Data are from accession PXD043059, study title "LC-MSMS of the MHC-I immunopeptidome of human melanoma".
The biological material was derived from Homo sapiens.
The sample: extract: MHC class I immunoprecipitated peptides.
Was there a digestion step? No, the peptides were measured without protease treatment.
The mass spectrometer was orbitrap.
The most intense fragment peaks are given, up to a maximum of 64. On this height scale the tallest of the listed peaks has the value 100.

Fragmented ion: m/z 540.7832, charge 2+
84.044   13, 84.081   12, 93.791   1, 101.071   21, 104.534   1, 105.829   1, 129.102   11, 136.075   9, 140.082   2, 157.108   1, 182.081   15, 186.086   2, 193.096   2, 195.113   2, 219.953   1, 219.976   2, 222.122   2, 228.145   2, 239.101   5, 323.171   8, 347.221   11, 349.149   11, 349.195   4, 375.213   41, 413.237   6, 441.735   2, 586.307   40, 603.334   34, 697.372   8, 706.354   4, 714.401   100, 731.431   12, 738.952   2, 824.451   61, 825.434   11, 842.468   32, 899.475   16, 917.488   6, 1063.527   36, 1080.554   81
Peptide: RAFPNKQGY (confidence 0.99)
Mods: none
Formula: C49H73N15O13
Annotated peaks:
y1: 182.081
y2: 239.101
y6: 706.354
b2: 228.145
b3: 375.213
b5: 586.307
b6: 714.401
b7: 842.468
b8: 899.475
y3-H2O: 349.149
b6-NH3: 697.372
b6-NH3²⁺: 349.195
b7-H2O: 824.451
b7-NH3: 825.434
b8-NH3²⁺: 441.735
a3: 347.221
p: 1080.554
int. QG: 186.086
Imm-Q-NH3: 84.044
Imm-K-NH3: 84.081
Imm-Q: 101.071
Imm-Y: 136.075